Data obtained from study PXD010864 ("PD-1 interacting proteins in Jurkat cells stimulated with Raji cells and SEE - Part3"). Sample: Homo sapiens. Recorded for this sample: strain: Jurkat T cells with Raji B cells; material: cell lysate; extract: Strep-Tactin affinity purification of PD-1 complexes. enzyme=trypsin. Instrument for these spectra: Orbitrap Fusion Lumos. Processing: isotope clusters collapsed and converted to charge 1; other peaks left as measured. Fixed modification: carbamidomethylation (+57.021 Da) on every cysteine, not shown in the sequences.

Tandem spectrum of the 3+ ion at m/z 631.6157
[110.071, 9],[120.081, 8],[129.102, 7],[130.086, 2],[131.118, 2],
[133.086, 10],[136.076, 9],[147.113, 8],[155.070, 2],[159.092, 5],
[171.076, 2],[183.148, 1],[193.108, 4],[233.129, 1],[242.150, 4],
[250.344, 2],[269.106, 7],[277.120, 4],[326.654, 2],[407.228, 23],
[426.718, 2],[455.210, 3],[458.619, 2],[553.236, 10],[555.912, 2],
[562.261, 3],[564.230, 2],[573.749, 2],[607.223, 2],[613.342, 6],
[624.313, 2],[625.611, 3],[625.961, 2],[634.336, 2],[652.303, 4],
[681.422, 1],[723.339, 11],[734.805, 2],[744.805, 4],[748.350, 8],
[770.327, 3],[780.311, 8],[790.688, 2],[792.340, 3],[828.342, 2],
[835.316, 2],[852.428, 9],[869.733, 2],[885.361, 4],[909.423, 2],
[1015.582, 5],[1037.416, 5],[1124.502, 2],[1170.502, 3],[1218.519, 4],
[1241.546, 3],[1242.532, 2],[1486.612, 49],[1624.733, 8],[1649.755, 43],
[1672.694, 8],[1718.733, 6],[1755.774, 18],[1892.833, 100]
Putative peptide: HMFHVAWVDPEDPYK with a sodium ion in place of a proton (+21.982 Da) (unlocalised), 90%
Species: Homo sapiens
Peak assignments: 147.113 (y1) | 407.228 (y3) | 748.350 (y6) | 885.361 (y7) | 1170.502 (y9) | 1241.546 (y10) | 1624.733 (y13) | 1755.774 (y14) | 269.106 (b2) | 553.236 (b4) | 277.120 (b4^2+) | 652.303 (b5) | 326.654 (b5^2+) | 723.339 (b6) | 909.423 (b7) | 455.210 (b7^2+) | 1242.532 (b10) | 1486.612 (b12) | 792.340 (b13^2+) | 129.102 (y1-18) | 130.086 (y1-17) | 734.805 (b12-18^2+) | 625.611 (prec-18^3+) | 1892.833 (prec) | 110.071 (imm(H)) | 120.081 (imm(F)) | 136.076 (imm(Y)) | 159.092 (imm(W))